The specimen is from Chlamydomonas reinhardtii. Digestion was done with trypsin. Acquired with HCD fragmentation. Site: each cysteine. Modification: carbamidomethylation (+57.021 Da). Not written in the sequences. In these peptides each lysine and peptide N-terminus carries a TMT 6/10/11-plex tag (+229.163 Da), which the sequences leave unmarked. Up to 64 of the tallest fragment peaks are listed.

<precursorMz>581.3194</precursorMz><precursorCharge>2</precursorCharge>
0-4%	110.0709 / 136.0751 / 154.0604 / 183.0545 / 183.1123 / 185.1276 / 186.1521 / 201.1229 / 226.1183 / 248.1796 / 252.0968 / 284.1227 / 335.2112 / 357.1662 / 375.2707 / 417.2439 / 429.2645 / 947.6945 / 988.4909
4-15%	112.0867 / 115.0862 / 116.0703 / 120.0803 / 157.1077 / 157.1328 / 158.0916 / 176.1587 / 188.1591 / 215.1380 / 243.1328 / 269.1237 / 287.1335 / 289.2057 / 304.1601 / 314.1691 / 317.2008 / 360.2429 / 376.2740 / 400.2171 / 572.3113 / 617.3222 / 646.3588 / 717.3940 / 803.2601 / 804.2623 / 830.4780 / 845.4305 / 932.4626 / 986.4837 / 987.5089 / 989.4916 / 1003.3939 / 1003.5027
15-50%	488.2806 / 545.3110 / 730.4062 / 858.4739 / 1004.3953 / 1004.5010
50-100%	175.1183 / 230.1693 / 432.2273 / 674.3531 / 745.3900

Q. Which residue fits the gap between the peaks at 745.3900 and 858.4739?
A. With a residue mass of 113.0841, leucine or isoleucine (L/I) matches the gap of 113.0839.

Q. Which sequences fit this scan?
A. SDLEALER (99%)

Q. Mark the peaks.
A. 112.0867: imm R-NH3, 157.1077: y1-H2O, 157.1328: internal-AL-CO, 158.0916: y1-NH3, 175.1183: y1, 185.1276: internal-AL, 215.1380: internal-LE-CO, 230.1693: tag ion, 243.1328: internal-LE, 287.1335: y2-NH3, 289.2057: a1, 304.1601: y2, 314.1691: internal-LEA, 317.2008: b1, 400.2171: y3-NH3, 417.2439: y3, 432.2273: b2, 488.2806: y4, 545.3110: b3, 572.3113: prec-H2O²⁺, 617.3222: y5, 646.3588: a4, 674.3531: b4, 717.3940: a5, 730.4062: y6, 745.3900: b5, 830.4780: a6, 845.4305: y7, 858.4739: b6, 987.5089: b7

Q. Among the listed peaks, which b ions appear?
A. b1, b2, b3, b4, b5, b6 and b7.

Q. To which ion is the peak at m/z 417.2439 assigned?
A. The annotation at m/z 417.2439 is y3, which stands for the last 3 residues (LER), charge 1+.

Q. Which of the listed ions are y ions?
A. y1, y2, y3, y4, y5, y6 and y7.